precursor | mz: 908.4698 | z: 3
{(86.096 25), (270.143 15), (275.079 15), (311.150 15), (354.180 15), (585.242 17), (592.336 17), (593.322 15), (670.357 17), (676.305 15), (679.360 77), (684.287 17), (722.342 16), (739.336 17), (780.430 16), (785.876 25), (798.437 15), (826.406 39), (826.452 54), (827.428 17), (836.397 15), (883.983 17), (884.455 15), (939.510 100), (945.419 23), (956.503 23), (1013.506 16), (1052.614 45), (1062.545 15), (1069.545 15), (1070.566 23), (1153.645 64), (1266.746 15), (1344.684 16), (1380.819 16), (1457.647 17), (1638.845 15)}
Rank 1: AAEQLEKEGINC[Carbamidomethyl]NLTLLFSFAQAR (probable)
Monoisotopic mass: 2722.3749 Da; Mass error: +4.7 ppm; Explained intensity: 45%; Backbone bonds with an ion: 8 of 23; Order not fixed by the main ion series: A1-G9, N11-N13, S19-R24
Fragment annotation:
{(86.096 25) "imm L/I", (270.143 15) "?", (275.079 15) "internal NC[Carbamidomethyl]", (311.150 15) "?", (354.180 15) "?", (585.242 17) "?", (592.336 17) "?", (593.322 15) "?", (670.357 17) "?", (676.305 15) "?", (679.360 77) "y6+", (684.287 17) "?", (722.342 16) "?", (739.336 17) "?", (780.430 16) "?", (785.876 25) "b14++", (798.437 15) "?", (826.406 39) "y7+", (826.452 54) "?", (827.428 17) "?", (836.397 15) "b15++", (883.983 17) "?", (884.455 15) "y15++", (939.510 100) "y8+", (945.419 23) "?", (956.503 23) "?", (1013.506 16) "?", (1052.614 45) "?", (1062.545 15) "?", (1069.545 15) "b10+", (1070.566 23) "?", (1153.645 64) "y10+", (1266.746 15) "?", (1344.684 16) "?", (1380.819 16) "?", (1457.647 17) "b13+", (1638.845 15) "?"}

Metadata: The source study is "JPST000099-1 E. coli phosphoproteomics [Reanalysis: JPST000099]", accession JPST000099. Source organism: Escherichia coli. Recorded for this sample: extract: phosphopeptide enrichment. Digestion of the proteins employed trypsin. Source instrument: TripleTOF 5600.